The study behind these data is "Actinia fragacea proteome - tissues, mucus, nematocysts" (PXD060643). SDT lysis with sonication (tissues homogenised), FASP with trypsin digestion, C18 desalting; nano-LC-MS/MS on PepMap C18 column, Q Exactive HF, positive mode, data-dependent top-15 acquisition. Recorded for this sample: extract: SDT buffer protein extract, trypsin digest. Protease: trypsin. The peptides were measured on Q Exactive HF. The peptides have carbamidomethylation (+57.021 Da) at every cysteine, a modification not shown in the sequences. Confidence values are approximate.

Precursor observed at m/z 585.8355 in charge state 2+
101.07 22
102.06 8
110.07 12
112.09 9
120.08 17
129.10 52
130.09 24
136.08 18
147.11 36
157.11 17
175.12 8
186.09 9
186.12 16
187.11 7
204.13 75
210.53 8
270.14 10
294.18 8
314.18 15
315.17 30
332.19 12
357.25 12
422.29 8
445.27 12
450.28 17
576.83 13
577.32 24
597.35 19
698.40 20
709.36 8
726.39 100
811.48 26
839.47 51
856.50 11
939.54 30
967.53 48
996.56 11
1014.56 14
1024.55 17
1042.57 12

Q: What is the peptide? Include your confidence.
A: RPPVFELQGK (high, 99%)

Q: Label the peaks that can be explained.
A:
- 101.07: Q immonium
- 102.06: E immonium
- 112.09: R-NH3 immonium
- 120.08: F immonium
- 129.10: y1-H2O+
- 130.09: y1-NH3+
- 147.11: y1+
- 186.09: int(QG)
- 186.12: y2-H2O+
- 187.11: y2-NH3+
- 204.13: y2+
- 294.18: int(PPV)
- 314.18: y3-H2O+
- 315.17: y3-NH3+
- 332.19: y3+
- 422.29: a4+
- 445.27: y4+
- 450.28: b4+
- 576.83: prec-H2O++
- 577.32: prec-NH3++
- 597.35: b5+
- 698.40: a6+
- 709.36: b6-NH3+
- 726.39: b6+
- 811.48: a7+
- 839.47: b7+
- 939.54: a8+
- 967.53: b8+
- 996.56: a9+
- 1014.56: y9+
- 1024.55: b9+

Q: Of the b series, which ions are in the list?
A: b4, b5, b6, b7, b8 and b9.